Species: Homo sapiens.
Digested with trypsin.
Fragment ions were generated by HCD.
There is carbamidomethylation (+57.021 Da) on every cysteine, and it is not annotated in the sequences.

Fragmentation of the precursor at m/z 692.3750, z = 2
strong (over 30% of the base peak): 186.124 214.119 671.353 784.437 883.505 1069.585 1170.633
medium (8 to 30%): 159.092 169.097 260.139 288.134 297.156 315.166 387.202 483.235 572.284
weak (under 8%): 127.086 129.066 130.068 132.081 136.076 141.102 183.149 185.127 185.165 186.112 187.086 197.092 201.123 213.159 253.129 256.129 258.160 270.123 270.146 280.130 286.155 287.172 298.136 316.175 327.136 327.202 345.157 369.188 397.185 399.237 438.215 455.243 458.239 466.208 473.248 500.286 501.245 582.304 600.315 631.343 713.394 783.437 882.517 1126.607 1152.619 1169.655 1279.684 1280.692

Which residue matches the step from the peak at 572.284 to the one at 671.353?
The gap is 99.069, which matches valine (V), residue mass 99.068.

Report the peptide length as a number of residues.
Residues: 11.

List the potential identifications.
1. NVTWVIVNLCR[Label:13C(6)15N(4)] (confidence 99%)

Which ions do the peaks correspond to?
y1	185.13
y2	345.16
y3	458.24
y4	572.28
y5	671.35
y6	784.44
y7	883.51
y8	1069.59
y9	1170.63
b2	214.12
b3	315.17
b4	501.25
b5	600.32
b6	713.39
y9-H2O	1152.62
b2-NH3	197.09
b3-H2O	297.16
b3-NH3	298.14
b4-H2O	483.24
b5-H2O	582.30
a2	186.12
a3	287.17
a4	473.25
int(VI-CO)	185.17
int(VT)	201.12
int(VI)	213.16
int(WV-CO)	258.16
int(TW-CO)	260.14
int(TW-H2O)	270.12
int(WV)	286.16
int(TW)	288.13
int(IVN)	327.20
int(VTW-H2O)	369.19
int(VTW)	387.20
int(WVI)	399.24
int(TWVI)	500.29
immonium W	159.09
b3+i	316.18